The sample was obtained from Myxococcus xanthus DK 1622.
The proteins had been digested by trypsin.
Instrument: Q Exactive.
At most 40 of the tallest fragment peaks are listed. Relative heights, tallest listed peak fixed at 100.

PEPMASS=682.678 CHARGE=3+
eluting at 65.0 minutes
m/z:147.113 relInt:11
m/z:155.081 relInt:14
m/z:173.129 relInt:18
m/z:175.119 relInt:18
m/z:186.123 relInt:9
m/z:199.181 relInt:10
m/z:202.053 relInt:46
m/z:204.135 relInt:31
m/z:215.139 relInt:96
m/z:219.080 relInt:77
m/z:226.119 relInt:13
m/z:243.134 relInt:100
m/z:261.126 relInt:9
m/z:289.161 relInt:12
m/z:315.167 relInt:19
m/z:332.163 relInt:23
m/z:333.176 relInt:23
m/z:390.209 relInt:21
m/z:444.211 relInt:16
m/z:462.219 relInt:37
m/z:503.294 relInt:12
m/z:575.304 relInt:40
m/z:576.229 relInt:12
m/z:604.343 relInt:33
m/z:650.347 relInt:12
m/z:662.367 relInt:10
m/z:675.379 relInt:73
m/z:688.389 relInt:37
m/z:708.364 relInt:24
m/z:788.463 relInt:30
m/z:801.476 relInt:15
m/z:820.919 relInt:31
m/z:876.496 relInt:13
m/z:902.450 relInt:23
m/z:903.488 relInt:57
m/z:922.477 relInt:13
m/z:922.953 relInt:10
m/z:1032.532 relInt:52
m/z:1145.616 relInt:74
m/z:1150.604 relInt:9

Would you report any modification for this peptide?
No, there is none to report.

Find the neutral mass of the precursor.
2045.012 Da [(m/z − 1.00728) × 3].

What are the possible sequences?
LEYPQHQDSFLLIEEGK
Assignment confidence: 99%
Runners-up: none found

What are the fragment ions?
147.11 y1 | 204.14 y2 | 333.18 y3 | 462.22 y4 | 575.30 y5 | 688.39 y6 | 801.48 y7 | 1150.60 y10 | 708.36 y12²⁺ | 820.92 y14²⁺ | 902.45 y15²⁺ | 243.13 b2 | 186.12 y2-H2O | 315.17 y3-H2O | 444.21 y4-H2O | 215.14 a2 | 226.12 int. PQ | 261.13 int. YP

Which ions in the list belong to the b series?
b2.

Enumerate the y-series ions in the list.
y1, y2, y3, y4, y5, y6, y7, y10, y12, y14 and y15.